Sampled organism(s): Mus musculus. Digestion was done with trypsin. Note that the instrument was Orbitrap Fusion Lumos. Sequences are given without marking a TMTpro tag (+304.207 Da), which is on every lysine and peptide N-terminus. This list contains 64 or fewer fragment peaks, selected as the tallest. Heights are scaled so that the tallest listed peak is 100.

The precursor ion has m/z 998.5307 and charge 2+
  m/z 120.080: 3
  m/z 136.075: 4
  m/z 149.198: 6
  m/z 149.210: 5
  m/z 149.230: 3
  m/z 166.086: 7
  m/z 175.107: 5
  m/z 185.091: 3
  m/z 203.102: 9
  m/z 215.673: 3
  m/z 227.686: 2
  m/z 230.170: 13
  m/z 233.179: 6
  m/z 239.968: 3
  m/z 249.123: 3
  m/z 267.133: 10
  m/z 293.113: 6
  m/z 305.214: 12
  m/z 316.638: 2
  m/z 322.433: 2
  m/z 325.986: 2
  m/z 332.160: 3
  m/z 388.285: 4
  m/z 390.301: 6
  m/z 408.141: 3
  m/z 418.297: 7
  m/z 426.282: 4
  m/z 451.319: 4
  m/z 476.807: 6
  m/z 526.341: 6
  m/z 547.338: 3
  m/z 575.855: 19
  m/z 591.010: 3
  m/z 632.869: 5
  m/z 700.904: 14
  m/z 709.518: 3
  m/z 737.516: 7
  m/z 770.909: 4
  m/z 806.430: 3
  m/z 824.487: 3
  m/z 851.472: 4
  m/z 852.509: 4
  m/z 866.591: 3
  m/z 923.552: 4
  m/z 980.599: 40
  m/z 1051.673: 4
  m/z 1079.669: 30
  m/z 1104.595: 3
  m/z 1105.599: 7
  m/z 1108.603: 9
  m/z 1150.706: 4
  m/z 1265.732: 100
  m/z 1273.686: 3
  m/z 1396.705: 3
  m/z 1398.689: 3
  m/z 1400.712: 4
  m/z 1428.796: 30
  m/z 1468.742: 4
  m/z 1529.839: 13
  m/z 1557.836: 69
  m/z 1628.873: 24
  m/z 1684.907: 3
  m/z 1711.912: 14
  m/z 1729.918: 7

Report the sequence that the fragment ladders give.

The precursor at m/z 998.5307 with charge 2+ has a neutral mass of 1995.047 Da.

b series, read from the N-terminus, starting from a proton (1.007):
b1 737.516: +736.509 = K(+304.21) with the terminal +304.21
b3 980.599: +243.083 = maybe D + Q, or E + N, or G + W; order not shown
b4 1079.669: +99.070 = V
b5 1150.706: +71.037 = A
b6 1265.732: +115.026 = D
b7 1428.796: +163.064 = Y
b8 1557.836: +129.040 = E
b9 1628.873: +71.037 = A
b10 1729.918: +101.045 = T
The last b ion falls 248.13 short of MH+ minus water, which corresponds to maybe F + T; order not shown

Putting the steps together: K[243.083 Da]VADYEAT[248.13 Da]. This is not a full sequence.

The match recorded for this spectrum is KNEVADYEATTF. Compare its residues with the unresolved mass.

- NE: calculated 243.086, observed 243.083
- TF: calculated 248.116, observed 248.13
The peptide's calculated mass is 1995.045 Da.

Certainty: very strong
Explained peaks: 166.086: y1; 267.133: y2; 737.516: b1; 980.599: b3; 1079.669: b4; 1150.706: b5; 1265.732: b6; 1428.796: b7; 1557.836: b8; 1628.873: b9; 1729.918: b10; 249.123: y2-H2O; 770.909: b8-NH3++; 806.430: b9-NH3++; 1711.912: b10-H2O; 709.518: a1; 1051.673: a4; 1529.839: a8; 175.107: internal-TT-CO; 185.091: internal-TT-H2O; 203.102: internal-TT; 293.113: internal-YE; 408.141: internal-DYE; 120.080: imm. F; 136.075: imm. Y; 305.214: intact tag